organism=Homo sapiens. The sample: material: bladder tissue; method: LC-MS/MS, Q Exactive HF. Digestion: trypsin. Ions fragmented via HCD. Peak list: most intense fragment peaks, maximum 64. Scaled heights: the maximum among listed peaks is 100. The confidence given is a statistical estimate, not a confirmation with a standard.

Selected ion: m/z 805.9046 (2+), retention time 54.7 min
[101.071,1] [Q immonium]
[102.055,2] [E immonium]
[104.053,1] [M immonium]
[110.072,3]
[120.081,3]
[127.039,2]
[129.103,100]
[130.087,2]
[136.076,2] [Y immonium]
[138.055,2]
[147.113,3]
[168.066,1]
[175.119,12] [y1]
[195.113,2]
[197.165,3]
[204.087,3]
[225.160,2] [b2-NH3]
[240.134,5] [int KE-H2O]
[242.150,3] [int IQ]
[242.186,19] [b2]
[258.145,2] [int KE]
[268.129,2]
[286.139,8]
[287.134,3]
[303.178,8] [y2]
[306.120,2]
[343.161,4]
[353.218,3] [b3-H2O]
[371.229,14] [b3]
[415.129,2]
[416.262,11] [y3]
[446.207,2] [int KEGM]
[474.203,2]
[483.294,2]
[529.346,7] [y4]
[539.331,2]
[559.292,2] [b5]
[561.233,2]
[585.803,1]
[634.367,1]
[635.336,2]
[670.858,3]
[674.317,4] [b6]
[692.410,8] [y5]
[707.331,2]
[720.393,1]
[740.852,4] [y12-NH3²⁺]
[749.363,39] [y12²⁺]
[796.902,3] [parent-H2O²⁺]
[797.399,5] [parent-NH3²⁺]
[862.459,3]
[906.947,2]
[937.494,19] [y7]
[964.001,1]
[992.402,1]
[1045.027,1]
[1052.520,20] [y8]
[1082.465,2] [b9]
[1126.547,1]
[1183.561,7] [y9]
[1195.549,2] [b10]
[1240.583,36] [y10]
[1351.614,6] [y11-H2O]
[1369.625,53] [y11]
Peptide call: IKEGMDMNYIIQR, probability 99%
Monoisotopic mass: 1609.7956 Da | Precursor mass error: -0.6 ppm | Matched intensity: 63% | Order taken from the database: M7-N8